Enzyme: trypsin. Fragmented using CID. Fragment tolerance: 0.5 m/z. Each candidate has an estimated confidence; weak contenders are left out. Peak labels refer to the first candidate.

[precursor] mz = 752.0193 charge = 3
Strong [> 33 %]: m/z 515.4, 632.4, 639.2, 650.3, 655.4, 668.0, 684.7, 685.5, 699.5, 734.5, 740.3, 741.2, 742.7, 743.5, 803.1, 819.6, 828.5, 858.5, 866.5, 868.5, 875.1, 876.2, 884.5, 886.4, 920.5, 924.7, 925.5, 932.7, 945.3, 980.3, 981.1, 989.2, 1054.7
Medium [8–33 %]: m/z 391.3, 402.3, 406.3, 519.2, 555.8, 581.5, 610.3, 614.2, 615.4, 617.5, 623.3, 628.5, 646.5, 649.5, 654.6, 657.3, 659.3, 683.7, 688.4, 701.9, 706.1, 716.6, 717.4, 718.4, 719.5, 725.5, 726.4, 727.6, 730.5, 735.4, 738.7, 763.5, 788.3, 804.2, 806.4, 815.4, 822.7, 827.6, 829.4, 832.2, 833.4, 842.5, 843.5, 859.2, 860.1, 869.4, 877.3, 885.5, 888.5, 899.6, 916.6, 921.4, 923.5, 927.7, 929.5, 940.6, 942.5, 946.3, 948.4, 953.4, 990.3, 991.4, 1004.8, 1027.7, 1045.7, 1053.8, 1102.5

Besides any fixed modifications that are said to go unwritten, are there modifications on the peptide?
No modification to report.

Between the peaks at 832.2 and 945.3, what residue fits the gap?
The gap amounts to 113.1; the matching residue is leucine or isoleucine (L/I) at residue mass 113.1.

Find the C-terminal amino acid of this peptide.
Lysine, written K.

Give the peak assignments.
406.3 (y4), 519.2 (y5), 650.3 (y6), 763.5 (y7), 991.4 (y9), 655.4 (y12^2+), 875.1 (y16^2+), 932.7 (y17^2+), 989.2 (y18^2+), 391.3 (b3), 832.2 (b7), 945.3 (b8), 632.4 (b11^2+), 803.1 (b14^2+), 868.5 (b15^2+), 953.4 (b17^2+), 1054.7 (b19^2+), 946.3 (b8 13C)

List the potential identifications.
1. NYIDPDNIFGNNNLMIGDSK, very strong

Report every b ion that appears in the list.
b3, b7, b8, b11, b14, b15, b17 and b19.